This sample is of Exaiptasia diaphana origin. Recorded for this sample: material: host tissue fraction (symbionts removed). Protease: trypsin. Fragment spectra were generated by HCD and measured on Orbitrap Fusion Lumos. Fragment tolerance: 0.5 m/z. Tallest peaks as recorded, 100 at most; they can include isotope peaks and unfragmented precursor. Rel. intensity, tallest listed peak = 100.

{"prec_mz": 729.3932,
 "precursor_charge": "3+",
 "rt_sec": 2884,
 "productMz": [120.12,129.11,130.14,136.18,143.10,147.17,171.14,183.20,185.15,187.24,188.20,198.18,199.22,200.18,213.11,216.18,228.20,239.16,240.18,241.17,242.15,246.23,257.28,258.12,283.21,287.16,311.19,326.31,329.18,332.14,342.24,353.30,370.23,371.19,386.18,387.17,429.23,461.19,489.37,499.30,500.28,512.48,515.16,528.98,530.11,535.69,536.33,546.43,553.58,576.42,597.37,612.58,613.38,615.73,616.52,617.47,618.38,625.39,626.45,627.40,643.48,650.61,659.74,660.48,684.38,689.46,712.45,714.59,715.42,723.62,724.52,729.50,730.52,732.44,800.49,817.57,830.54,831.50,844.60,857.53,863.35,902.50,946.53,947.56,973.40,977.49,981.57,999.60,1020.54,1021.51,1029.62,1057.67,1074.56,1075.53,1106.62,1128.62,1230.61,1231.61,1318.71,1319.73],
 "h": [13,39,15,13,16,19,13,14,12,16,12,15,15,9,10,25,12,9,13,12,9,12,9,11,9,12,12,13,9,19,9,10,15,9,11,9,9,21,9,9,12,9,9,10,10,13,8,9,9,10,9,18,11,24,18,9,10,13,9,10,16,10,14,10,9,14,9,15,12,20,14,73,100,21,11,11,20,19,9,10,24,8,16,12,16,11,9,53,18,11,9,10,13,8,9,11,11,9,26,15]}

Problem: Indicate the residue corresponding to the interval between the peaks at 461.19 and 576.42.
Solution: The gap equals 115.23 and corresponds to aspartate (D), which has a residue mass of 115.03.

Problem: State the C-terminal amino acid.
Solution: Lysine, symbol K.

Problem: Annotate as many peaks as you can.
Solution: 147.17 -> y_1 | 461.19 -> y_4 | 576.42 -> y_5 | 689.46 -> y_6 | 817.57 -> y_7 | 946.53 -> y_8 | 1074.56 -> y_9 | 1029.62 -> y_18(2+) | 999.60 -> b_9 | 500.28 -> b_9(2+) | 863.35 -> b_15(2+) | 1020.54 -> b_18(2+) | 800.49 -> y_7-NH3 | 239.16 -> b_2-H2O | 240.18 -> b_2-NH3 | 625.39 -> b_6-NH3 | 129.11 -> b_2(2+) or y_1-H2O | 257.28 -> b_2 or y_2-H2O | 1075.53 -> y_9 M+1

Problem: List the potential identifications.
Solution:
1. QKSAQVVEELQEQLDSVKK (confident, 98%)

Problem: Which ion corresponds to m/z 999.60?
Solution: The peak at m/z 999.60 is the ion b_9, which here means the first 9 residues (QKSAQVVEE), charge 1+.